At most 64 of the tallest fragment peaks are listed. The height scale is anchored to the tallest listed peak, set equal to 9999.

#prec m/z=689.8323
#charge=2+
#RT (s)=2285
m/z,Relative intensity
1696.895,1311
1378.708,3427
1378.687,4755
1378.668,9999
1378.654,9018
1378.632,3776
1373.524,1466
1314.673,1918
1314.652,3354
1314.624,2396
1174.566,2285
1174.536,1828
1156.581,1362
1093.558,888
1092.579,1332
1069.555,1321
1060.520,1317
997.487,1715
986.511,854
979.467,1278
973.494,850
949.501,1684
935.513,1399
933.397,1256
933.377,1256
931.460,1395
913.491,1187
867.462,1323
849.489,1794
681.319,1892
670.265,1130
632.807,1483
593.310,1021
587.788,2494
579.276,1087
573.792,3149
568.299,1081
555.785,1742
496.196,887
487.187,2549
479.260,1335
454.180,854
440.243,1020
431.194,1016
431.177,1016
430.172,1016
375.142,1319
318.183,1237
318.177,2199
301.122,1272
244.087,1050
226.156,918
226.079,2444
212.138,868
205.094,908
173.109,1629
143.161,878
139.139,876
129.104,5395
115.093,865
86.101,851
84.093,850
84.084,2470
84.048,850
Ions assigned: 205.094 [y1], 318.183 [y2], 593.310 [y4], 949.501 [y7], 568.299 [y9 2+], 632.807 [y10 2+], 244.087 [b2], 933.397 [b8], 1174.566 [b10], 587.788 [b10 2+], 226.079 [b2-H2O], 670.265 [b6-NH3], 997.487 [b9-CH4SO], 1156.581 [b10-H2O], 579.276 [b10-NH3 2+], 681.319 [p-NH3 2+], 1378.654 [p]
Hits:
  NEGEKEVM[Oxidation]KLW	confident
Formula: C60H95N15O20S | Precursor error: -7.1 ppm | Matched intensity: 28% | Bonds covered: 7 of 10 | Species: Homo sapiens

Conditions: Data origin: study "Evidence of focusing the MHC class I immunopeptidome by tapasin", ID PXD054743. Derived from Homo sapiens. Experimental condition: strain: LCL 721.220; material: B-lymphoblast cell line; genotype: HLA-B*44:02 with tapasin; extract: MHC class I immunoaffinity purified peptides, acid eluted; fraction: 3. Data were acquired on peptides that had not been treated with a protease. Instrument of acquisition: TripleTOF 5600.